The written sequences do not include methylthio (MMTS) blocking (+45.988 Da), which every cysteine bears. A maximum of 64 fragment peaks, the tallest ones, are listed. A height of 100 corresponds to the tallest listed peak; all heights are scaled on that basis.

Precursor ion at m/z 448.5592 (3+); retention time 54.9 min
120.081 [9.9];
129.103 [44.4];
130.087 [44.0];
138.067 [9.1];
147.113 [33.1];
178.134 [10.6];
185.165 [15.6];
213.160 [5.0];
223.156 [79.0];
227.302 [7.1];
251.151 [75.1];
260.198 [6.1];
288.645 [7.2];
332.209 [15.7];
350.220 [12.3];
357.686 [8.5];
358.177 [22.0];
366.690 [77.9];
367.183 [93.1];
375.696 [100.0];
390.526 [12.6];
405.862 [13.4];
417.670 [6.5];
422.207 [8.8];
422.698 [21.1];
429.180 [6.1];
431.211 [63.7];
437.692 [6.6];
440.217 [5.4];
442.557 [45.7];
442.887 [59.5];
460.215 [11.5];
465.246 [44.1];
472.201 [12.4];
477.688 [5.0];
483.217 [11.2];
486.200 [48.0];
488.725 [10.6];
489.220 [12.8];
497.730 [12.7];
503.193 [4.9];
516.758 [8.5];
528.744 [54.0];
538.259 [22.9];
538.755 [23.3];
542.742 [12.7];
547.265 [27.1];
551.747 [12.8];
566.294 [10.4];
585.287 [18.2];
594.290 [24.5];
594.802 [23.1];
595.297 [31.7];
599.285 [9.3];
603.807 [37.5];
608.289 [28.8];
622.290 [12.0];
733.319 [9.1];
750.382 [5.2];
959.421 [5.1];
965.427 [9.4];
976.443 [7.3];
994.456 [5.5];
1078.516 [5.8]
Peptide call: unknown

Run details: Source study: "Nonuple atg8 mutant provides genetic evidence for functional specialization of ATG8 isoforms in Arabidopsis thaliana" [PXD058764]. The sample under study is from Arabidopsis thaliana. The sample: strain: Col-0; material: seedlings, 7-day-old; extract: streptavidin pull-down of biotinylated proteins, on-bead trypsin digest. Digestion was done with trypsin. Instrument and fragmentation method: Orbitrap Exploris 480, HCD.